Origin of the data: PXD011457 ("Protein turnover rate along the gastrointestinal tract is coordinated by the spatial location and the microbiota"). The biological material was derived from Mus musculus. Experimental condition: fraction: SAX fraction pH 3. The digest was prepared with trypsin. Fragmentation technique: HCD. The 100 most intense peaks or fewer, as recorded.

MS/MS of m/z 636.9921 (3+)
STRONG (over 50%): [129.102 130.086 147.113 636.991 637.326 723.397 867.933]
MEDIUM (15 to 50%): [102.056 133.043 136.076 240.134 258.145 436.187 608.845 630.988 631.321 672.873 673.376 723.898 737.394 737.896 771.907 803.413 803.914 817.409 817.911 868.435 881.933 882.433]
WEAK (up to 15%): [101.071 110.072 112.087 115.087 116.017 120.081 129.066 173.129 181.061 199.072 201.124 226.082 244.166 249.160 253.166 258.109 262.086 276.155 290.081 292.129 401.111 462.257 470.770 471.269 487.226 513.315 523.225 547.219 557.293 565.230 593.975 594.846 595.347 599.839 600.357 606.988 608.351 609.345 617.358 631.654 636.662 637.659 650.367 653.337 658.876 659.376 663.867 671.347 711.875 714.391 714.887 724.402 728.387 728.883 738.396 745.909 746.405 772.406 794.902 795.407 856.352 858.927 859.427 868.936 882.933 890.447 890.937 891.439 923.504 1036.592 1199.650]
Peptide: ENSRALLRLYQEC[Carbamidomethyl]EK, probability 0.99
Chemical formula: C80H133N25O27S; Calculated monoisotopic mass: 1907.9523 Da; Precursor mass error: +1.1 ppm; Intensity explained: 66%; Measured neutral mass: 1907.954 Da
Identified fragments: 636.991 = precursor^3 | 129.102 = y_1-H2O | 637.326 = precursor^3+i | 130.086 = y_1-NH3 | 147.113 = y_1 | 737.394 = b_12^2 | 102.056 = a_1 | 136.076 = imm(Y) | 737.896 = b_12^2+i | 672.873 = b_11^2 | 133.043 = imm(C(cam)) | 258.145 = y_2-H2O | 882.433 = b_14^2+i | 881.933 = b_14^2 | 817.409 = b_13^2 | 608.845 = b_10^2 | 631.321 = precursor-H2O^3+i | 817.911 = b_13^2+i | 673.376 = b_11^2+i | 436.187 = y_3 | 630.988 = precursor-H2O^3 | 470.770 = b_8^2 | 599.839 = b_10-H2O^2 | 1036.592 = b_9-NH3 | 637.659 = precursor^3+2i | 856.352 = y_6 | 276.155 = y_2 | 728.883 = b_12-NH3^2 | 290.081 = int(EC[Carbamidomethyl]) | 593.975 = y_14^3 | 226.082 = b_2-H2O | 728.387 = b_12-H2O^2 | 923.504 = b_8-NH3 | 711.875 = y_11^2 | 292.129 = int(YQ) | 262.086 = int(EC[Carbamidomethyl]-CO) | 882.933 = b_14^2+2i | 631.654 = precursor-H2O^3+2i | 487.226 = b_4 | 101.071 = imm(Q) | 653.337 = b_6-H2O | 738.396 = b_12^2+2i | 671.347 = b_6 | 112.087 = imm(R-NH3) | 547.219 = y_4-H2O | 258.109 = int(QE) | 609.345 = b_10^2+i | 663.867 = b_11-H2O^2 | 471.269 = b_8^2+i | 462.257 = b_8-NH3^2 | 565.230 = y_4 | 1199.650 = b_10-NH3